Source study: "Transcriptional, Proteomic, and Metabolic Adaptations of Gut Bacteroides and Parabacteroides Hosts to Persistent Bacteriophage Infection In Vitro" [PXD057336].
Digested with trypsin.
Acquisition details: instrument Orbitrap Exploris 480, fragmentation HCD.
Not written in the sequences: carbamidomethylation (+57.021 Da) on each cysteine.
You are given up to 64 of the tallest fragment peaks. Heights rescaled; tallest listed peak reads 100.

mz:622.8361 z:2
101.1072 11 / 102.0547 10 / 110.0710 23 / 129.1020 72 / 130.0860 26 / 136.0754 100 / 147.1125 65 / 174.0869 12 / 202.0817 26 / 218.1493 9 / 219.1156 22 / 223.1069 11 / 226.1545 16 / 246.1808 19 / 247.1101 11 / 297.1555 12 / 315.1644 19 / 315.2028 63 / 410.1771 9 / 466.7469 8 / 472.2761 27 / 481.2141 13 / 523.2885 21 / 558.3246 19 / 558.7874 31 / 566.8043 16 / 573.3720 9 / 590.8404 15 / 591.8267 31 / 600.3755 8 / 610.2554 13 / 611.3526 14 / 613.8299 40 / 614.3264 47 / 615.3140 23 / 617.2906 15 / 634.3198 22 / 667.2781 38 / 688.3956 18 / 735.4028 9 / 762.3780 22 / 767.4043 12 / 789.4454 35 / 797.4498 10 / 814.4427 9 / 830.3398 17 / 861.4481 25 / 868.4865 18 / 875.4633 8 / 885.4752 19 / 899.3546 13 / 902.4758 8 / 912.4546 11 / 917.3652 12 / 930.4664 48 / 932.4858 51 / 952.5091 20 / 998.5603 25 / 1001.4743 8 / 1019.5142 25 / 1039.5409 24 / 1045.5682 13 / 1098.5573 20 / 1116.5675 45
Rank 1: M(ox)VLATRPPESK
How sure: 90%
Close rivals: n/a
Modifications: oxidation on M1
Molecular formula: C53H93N15O17S
Cleavages seen: 4 of 10
Measured neutral mass: 1243.658 Da
Residues the ladder does not order: M1-V2, T5-S10
Peak annotations:
101.1072 11 immonium K / 102.0547 10 immonium E / 110.0710 23 unassigned / 129.1020 72 y(1)-H2O / 130.0860 26 y(1)-NH3 / 136.0754 100 unassigned / 147.1125 65 y(1) / 174.0869 12 unassigned / 202.0817 26 unassigned / 218.1493 9 unassigned / 219.1156 22 a(2) / 223.1069 11 unassigned / 226.1545 16 unassigned / 246.1808 19 unassigned / 247.1101 11 b(2) / 297.1555 12 unassigned / 315.1644 19 unassigned / 315.2028 63 unassigned / 410.1771 9 unassigned / 466.7469 8 unassigned / 472.2761 27 unassigned / 481.2141 13 unassigned / 523.2885 21 unassigned / 558.3246 19 unassigned / 558.7874 31 unassigned / 566.8043 16 unassigned / 573.3720 9 unassigned / 590.8404 15 p-CH4SO++ / 591.8267 31 unassigned / 600.3755 8 unassigned / 610.2554 13 unassigned / 611.3526 14 unassigned / 613.8299 40 p-H2O++ / 614.3264 47 p-NH3++ / 615.3140 23 unassigned / 617.2906 15 unassigned / 634.3198 22 unassigned / 667.2781 38 unassigned / 688.3956 18 unassigned / 735.4028 9 unassigned / 762.3780 22 unassigned / 767.4043 12 unassigned / 789.4454 35 unassigned / 797.4498 10 unassigned / 814.4427 9 y(7) / 830.3398 17 unassigned / 861.4481 25 unassigned / 868.4865 18 unassigned / 875.4633 8 unassigned / 885.4752 19 y(8) / 899.3546 13 unassigned / 902.4758 8 unassigned / 912.4546 11 unassigned / 917.3652 12 unassigned / 930.4664 48 unassigned / 932.4858 51 unassigned / 952.5091 20 unassigned / 998.5603 25 y(9) / 1001.4743 8 unassigned / 1019.5142 25 unassigned / 1039.5409 24 unassigned / 1045.5682 13 unassigned / 1098.5573 20 b(10) / 1116.5675 45 unassigned
Probable co-eluting peptide: NSLANM(ox)KPEVK, charge 2, m/z 623.83; its peaks: b(2) 202.0817, y(2) 246.1808, b(3) 315.1644, y(4) 472.2761, y(7) 861.4481, y(8) 932.4858, b(9) 1001.4743, y(9) 1045.5682